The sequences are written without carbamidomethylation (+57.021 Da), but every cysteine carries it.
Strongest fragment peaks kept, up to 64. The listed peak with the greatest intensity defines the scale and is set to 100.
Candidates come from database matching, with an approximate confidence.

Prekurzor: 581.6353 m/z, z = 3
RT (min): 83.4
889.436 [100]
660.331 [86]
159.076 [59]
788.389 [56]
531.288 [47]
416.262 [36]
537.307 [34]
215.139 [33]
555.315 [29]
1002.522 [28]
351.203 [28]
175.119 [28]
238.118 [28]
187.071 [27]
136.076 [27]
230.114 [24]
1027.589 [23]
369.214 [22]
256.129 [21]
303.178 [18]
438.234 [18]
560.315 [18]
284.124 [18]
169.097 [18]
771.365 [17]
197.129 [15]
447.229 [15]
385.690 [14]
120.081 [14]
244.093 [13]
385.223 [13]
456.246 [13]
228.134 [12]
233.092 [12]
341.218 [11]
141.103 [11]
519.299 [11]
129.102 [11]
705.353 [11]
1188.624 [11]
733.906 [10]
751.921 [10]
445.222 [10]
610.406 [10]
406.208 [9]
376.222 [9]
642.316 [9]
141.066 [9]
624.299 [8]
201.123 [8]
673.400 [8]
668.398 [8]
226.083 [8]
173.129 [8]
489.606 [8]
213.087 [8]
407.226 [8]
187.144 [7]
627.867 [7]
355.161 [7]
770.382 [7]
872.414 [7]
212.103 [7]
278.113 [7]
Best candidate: DAPASISVITQEDLQR (99%)
Modifications: none; Chemical formula: C73H123N21O28; Monoisotopic mass: 1741.8846 Da; Precursor error: -0.3 ppm; Share of listed intensity explained: 66%; Bonds covered: 13 of 15; Protein's organism: Escherichia coli; Order taken from the database: D1-A2, S5-I6
Peak identities: 175.119 is y1; 303.178 is y2; 416.262 is y3; 531.288 is y4; 660.331 is y5; 788.389 is y6; 889.436 is y7; 445.222 is y7^2+; 1002.522 is y8; 1188.624 is y10; 187.071 is b2; 284.124 is b3; 355.161 is b4; 642.316 is b7; 770.382 is y6-H2O; 771.365 is y6-NH3; 385.690 is y6-H2O^2+; 872.414 is y7-NH3; 624.299 is b7-H2O; 159.076 is a2; 256.129 is a3; 141.103 is int. AP-CO; 169.097 is int. AP; 173.129 is int. SI-CO; 187.144 is int. IT-CO; 197.129 is int. IT-H2O; 201.123 is int. SI; 212.103 is int. TQ-H2O; 215.139 is int. IT; 230.114 is int. TQ; 369.214 is int. PASI; 456.246 is int. PASIS; 555.315 is int. PASISV
Looks chimeric with: EISLM(ox)KPGSLLINASR, charge 3, m/z 582.33; its peaks: 447.229 is y4; 560.315 is y5; 673.400 is y6; 1027.589 is y10

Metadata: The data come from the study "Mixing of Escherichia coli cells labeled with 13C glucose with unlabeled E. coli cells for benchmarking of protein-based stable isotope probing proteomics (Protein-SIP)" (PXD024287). The sample material stems from Escherichia coli. The sample: strain: K-12; material: cell pellet; medium: M9 minimal medium with glucose. The enzyme used for digestion was trypsin. Instrument: Q Exactive Plus; fragmentation: HCD.